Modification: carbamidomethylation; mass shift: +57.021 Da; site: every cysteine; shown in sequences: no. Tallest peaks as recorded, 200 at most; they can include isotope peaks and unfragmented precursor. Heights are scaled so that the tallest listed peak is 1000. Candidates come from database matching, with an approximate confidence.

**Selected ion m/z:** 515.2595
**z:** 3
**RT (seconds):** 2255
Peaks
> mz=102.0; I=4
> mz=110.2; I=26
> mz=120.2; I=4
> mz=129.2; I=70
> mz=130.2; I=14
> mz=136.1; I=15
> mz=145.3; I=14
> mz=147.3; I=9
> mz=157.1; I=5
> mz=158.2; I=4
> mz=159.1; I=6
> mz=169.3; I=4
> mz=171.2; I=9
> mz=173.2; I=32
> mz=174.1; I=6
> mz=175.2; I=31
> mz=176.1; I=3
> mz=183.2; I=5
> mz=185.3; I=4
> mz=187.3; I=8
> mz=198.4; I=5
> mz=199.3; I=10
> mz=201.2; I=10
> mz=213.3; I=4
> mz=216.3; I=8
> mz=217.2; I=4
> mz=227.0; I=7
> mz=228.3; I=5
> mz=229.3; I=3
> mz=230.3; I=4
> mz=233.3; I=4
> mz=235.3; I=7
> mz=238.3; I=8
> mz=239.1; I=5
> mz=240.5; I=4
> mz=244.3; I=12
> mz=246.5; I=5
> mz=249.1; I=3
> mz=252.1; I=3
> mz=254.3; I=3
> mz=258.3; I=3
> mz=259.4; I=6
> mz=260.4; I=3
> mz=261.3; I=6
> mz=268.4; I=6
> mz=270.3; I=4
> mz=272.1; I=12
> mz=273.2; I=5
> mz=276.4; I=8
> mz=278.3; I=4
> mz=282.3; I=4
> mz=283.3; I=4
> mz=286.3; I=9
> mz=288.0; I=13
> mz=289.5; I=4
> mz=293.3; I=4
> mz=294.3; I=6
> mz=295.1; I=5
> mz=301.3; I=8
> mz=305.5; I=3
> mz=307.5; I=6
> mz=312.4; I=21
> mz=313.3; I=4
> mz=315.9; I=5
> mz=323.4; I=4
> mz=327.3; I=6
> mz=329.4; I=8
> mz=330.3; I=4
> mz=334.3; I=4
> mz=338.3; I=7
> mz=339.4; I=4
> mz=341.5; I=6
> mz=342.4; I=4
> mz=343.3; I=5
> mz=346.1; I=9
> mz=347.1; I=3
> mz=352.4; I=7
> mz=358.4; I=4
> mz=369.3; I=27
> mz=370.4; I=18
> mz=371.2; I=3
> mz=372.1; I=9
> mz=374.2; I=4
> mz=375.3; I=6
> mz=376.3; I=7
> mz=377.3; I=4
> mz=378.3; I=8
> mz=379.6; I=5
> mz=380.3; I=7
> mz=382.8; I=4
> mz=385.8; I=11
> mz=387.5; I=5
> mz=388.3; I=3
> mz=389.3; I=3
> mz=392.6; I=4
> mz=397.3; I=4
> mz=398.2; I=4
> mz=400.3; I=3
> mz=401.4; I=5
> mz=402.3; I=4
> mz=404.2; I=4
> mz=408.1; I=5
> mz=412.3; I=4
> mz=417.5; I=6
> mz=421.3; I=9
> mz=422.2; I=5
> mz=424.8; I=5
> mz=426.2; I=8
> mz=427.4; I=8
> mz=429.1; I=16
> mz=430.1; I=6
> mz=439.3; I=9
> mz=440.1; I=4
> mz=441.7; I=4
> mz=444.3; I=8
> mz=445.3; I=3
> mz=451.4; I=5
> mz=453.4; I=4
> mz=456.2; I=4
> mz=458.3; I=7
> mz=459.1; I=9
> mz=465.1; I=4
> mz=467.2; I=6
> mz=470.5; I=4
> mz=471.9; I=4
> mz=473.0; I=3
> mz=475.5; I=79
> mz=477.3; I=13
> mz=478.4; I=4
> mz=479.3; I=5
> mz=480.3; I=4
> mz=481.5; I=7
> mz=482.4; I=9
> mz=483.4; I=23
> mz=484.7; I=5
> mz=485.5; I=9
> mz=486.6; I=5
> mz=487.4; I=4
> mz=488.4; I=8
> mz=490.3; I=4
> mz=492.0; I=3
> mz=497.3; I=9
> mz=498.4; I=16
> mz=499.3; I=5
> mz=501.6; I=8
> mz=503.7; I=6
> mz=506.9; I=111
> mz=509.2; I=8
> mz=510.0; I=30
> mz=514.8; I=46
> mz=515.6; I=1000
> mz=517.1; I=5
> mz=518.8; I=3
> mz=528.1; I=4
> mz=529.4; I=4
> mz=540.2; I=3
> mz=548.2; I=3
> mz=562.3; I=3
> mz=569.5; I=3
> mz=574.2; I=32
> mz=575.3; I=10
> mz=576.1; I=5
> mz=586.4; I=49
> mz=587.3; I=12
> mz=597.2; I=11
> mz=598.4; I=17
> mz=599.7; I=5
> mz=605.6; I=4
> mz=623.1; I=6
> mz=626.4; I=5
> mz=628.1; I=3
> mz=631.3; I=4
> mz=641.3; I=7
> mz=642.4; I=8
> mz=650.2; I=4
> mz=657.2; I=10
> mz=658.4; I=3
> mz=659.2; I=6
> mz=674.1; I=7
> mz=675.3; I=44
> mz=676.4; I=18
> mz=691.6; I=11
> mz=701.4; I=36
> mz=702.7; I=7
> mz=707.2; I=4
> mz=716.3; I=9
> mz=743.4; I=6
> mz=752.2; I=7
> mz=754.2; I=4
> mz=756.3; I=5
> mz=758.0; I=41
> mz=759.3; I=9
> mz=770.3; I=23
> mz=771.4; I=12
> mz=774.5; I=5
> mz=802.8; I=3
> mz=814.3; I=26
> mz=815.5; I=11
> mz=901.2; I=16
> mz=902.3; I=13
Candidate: LGTHTMEVTVYHR (very strong)
Monoisotopic mass: 1542.7613 Da
Error: -3.0 ppm
Intensity explained: 12%
Bonds covered: 8 of 12
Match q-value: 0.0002
Observed mass: 1542.757 Da
Order not fixed by the main ion series: L1-G2, H4-M6, Y11-H12
Marked peaks: 110.2 imm. H | 136.1 imm. Y | 171.2 b2 | 175.2 y1 | 272.1 b3 | 385.8 b7 2+ | 475.5 y3 | 574.2 y4 | 575.3 y4 isotope | 641.3 b6 | 675.3 y5 | 676.4 y5 isotope | 770.3 b7 | 771.4 b7 isotope | 774.5 y6

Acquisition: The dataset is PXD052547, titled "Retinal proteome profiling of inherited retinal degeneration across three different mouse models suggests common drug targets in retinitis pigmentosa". The sample was prepared from Mus musculus. The sample: material: retina; genotype: RhoP23H/WT heterozygous; health: retinitis pigmentosa model (autosomal dominant). Digest: trypsin. MS2 spectra: HCD, acquired on Orbitrap Fusion Lumos. MS2 resolution: low (0.5 m/z tolerance).